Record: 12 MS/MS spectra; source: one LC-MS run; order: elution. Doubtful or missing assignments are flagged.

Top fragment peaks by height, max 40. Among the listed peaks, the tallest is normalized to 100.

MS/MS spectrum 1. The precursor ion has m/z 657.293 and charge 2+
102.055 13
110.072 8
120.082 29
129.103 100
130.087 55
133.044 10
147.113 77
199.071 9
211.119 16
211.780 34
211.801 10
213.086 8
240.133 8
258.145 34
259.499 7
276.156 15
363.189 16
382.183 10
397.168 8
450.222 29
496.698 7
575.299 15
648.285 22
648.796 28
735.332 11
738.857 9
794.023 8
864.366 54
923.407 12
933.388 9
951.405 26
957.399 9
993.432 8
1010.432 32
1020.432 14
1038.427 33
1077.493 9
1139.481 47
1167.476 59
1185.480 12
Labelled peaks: nothing assigned
Interpretation: no reliable match

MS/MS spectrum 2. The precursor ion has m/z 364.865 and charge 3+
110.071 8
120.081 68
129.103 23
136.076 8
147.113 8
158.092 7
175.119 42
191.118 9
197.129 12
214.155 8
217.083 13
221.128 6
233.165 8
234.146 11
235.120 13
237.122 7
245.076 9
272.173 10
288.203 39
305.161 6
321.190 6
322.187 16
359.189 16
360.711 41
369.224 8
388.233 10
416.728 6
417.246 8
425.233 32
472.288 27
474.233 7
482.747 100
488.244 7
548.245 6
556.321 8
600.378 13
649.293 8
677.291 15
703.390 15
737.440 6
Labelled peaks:
| m/z | ion |
|---|---|
| 120.08 | Imm-F |
| 158.09 | y1-NH3 |
| 175.12 | y1 |
| 217.08 | internal DE-CO |
| 245.08 | internal DE |
| 288.20 | y2 |
| 359.19 | prec-NH3+++ |
| 360.71 | y5++ |
| 417.25 | y3 |
| 425.23 | y6++ |
| 474.23 | y7-NH3++ |
| 482.75 | y7++ |
| 548.25 | internal DEFR |
| 556.32 | y4-NH3 |
| 703.39 | y5-NH3 |
Interpretation: KDEFREIR - very strong, 98%
Calculated monoisotopic mass: 1091.5724 Da
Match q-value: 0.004

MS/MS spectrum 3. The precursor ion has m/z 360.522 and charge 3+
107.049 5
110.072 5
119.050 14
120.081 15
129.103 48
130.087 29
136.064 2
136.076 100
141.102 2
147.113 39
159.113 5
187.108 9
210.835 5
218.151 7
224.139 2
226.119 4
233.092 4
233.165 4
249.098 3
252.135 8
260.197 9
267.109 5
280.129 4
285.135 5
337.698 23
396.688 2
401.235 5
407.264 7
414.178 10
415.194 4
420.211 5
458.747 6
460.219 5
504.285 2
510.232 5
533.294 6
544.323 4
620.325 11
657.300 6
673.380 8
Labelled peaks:
| m/z | ion |
|---|---|
| 110.07 | Imm-H |
| 120.08 | Imm-F |
| 129.10 | y1-H2O |
| 130.09 | y1-NH3 |
| 136.08 | Imm-Y |
| 147.11 | y1 |
| 249.10 | internal EH-H2O |
| 260.20 | y2 |
| 267.11 | internal EH |
| 285.14 | internal HF |
| 401.24 | y6++ |
| 407.26 | y3 |
| 414.18 | internal EHF |
| 458.75 | y7++ |
| 510.23 | internal DKEH |
| 544.32 | y4 |
| 673.38 | y5 |
Interpretation: YDKEHFIK - very strong, 99%
Calculated monoisotopic mass: 1078.5447 Da
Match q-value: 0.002

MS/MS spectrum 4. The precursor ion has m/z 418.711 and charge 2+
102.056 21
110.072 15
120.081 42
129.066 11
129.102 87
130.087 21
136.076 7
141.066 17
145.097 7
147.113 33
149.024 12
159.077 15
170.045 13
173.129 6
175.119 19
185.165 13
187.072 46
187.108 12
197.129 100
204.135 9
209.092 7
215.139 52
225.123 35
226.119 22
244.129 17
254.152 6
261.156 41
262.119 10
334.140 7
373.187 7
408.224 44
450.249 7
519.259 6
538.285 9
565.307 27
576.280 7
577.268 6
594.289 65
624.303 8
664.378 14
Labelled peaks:
| m/z | ion |
|---|---|
| 102.06 | a1 |
| 120.08 | Imm-F |
| 129.10 | y1-H2O |
| 130.09 | y1-NH3 |
| 147.11 | y1 |
| 159.08 | internal GE-CO |
| 187.07 | internal GE |
| 215.14 | a2 |
| 225.12 | b2-H2O |
| 244.13 | y2-NH3 |
| 261.16 | y2 |
| 262.12 | internal FN |
| 334.14 | internal GEF |
| 408.22 | y3 |
| 519.26 | y4-H2O |
| 576.28 | y5-H2O |
| 577.27 | y5-NH3 |
| 594.29 | y5 |
Interpretation: ELGEFNK - strong, 90%
Calculated monoisotopic mass: 835.4076 Da
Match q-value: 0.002

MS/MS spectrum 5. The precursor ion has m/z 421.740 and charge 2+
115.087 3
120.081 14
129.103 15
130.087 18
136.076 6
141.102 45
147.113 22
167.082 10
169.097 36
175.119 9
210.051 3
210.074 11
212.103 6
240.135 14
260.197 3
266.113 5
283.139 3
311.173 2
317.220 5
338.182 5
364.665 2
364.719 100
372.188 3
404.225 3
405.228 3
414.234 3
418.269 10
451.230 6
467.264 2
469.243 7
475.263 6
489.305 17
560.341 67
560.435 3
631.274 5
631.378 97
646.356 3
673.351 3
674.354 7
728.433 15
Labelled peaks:
| m/z | ion |
|---|---|
| 129.10 | y1-H2O |
| 130.09 | y1-NH3 |
| 147.11 | y1 |
| 212.10 | b2 |
| 260.20 | y2 |
| 283.14 | b5-H2O++ |
| 364.72 | y6++ |
| 372.19 | internal NKE |
| 469.24 | internal PNKE |
| 631.38 | y5 |
| 728.43 | y6 |
Interpretation: NPNKELK - very weak, 30%

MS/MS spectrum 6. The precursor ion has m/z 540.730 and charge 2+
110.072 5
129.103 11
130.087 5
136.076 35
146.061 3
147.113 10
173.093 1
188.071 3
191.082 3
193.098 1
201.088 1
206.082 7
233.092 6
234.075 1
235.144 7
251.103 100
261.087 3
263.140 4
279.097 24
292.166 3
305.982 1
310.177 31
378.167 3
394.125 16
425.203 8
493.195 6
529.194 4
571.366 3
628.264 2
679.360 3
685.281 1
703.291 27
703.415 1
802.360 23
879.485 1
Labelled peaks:
| m/z | ion |
|---|---|
| 129.10 | y1-H2O |
| 130.09 | y1-NH3 |
| 136.08 | Imm-Y |
| 147.11 | y1 |
| 235.14 | internal YV-CO |
| 251.10 | a2 |
| 261.09 | b2-H2O |
| 263.14 | internal YV |
| 279.10 | b2 |
| 292.17 | y2-H2O |
| 310.18 | y2 |
| 378.17 | b3 |
| 394.13 | internal YDD |
| 425.20 | y3 |
| 493.20 | internal VYDD |
| 685.28 | y5-H2O |
| 703.29 | y5 |
| 802.36 | y6 |
Interpretation: DYVYDDYK - strong, 85%
Calculated monoisotopic mass: 1079.4448 Da
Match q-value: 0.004

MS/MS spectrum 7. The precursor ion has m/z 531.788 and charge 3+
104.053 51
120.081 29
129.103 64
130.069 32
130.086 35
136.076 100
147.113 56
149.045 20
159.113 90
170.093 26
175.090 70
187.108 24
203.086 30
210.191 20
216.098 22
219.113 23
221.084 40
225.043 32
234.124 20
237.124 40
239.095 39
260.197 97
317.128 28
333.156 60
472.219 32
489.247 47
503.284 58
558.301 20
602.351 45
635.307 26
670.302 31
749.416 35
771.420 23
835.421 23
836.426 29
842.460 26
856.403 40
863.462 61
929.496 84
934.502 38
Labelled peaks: nothing assigned
Interpretation: none found

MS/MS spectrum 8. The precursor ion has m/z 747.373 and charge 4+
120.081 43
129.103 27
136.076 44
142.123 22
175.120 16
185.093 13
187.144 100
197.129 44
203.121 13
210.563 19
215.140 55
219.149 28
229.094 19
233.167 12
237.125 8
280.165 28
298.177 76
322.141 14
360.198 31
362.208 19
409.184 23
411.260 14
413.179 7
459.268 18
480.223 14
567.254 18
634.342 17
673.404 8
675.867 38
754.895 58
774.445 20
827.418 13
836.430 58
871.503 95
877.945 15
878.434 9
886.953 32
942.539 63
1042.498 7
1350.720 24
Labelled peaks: nothing assigned
Interpretation: no confident match

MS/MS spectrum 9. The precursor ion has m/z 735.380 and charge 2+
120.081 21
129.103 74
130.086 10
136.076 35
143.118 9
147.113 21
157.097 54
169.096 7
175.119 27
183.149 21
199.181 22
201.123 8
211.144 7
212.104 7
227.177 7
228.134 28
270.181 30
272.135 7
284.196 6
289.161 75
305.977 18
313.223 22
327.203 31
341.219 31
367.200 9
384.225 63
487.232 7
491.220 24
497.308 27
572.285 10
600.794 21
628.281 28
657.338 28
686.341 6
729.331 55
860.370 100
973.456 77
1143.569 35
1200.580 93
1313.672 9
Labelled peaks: nothing assigned
Interpretation: unknown

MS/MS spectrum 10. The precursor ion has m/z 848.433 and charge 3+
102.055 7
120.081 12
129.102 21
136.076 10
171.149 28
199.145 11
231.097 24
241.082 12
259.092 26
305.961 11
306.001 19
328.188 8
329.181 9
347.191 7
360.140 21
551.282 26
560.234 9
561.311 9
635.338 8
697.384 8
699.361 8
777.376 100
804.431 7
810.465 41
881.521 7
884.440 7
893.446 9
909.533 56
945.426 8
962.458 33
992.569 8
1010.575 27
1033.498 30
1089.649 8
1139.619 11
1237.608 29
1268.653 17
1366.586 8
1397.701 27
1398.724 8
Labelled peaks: nothing assigned
Interpretation: unknown

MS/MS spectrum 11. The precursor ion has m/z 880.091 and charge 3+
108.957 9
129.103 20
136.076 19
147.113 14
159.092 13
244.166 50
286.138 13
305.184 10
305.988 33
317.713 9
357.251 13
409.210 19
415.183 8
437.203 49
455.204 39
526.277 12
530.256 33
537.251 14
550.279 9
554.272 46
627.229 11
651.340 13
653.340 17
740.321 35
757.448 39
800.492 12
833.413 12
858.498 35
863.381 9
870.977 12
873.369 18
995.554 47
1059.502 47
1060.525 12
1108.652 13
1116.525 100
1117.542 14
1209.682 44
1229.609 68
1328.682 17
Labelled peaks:
| m/z | ion |
|---|---|
| 129.10 | y1-H2O |
| 147.11 | y1 |
| 159.09 | Imm-W |
| 244.17 | y2 |
| 286.14 | b3 |
| 357.25 | y3 |
| 415.18 | b4 |
| 455.20 | internal PGWN |
| 530.26 | y9++ |
| 554.27 | internal PGWNV |
| 627.23 | b6-NH3 |
| 653.34 | internal PGWNVV |
| 833.41 | y7 |
| 1059.50 | y9 |
| 1116.53 | y10 |
| 1229.61 | y11 |
| 1328.68 | y12 |
Interpretation: GDIEDNLPGWNVVIGPEESMELPK - strong, 90%
Calculated monoisotopic mass: 2637.2632 Da
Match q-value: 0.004

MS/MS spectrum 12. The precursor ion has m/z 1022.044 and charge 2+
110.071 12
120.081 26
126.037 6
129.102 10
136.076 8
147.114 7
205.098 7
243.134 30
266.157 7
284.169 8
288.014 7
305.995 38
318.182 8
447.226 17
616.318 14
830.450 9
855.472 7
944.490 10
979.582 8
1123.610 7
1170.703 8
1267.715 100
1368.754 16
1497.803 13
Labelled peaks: nothing assigned
Interpretation: unidentified

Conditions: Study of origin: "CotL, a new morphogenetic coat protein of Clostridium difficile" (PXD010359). Sampled organism(s): Clostridioides difficile 630. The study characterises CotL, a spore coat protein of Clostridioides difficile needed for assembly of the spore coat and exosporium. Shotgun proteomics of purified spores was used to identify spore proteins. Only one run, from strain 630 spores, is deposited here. Sample conditions: strain: 630; material: spores; extract: total spore proteins, urea 8 M. Proteolysis: trypsin. Instrument = Q Exactive HF; fragmentation = HCD.